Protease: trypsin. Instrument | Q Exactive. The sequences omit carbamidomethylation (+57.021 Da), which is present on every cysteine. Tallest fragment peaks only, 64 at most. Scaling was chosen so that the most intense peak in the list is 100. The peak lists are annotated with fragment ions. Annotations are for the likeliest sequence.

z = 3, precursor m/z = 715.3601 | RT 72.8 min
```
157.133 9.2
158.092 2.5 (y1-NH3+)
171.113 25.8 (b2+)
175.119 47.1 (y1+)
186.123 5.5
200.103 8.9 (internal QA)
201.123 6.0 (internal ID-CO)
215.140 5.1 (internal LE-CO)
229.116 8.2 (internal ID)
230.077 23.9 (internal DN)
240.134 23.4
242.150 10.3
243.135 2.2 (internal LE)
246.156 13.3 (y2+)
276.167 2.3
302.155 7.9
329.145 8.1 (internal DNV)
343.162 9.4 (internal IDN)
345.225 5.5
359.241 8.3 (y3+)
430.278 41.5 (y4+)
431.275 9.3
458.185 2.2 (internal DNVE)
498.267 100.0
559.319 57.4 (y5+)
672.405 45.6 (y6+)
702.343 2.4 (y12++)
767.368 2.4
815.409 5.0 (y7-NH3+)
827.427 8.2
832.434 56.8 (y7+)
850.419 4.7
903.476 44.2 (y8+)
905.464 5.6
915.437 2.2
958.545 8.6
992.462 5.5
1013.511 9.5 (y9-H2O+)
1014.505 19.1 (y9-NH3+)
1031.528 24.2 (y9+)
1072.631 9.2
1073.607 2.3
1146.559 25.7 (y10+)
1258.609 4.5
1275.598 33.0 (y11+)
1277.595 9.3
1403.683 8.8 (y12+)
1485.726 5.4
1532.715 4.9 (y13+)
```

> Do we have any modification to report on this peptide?
No, there is none to report.

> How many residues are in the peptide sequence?
Its length is 19 residues.

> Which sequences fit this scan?
  GLIDNVEKEDQACLEAIAR | very strong

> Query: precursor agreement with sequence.
The calculated m/z comes out at 715.3599, for an error of +0.3 ppm.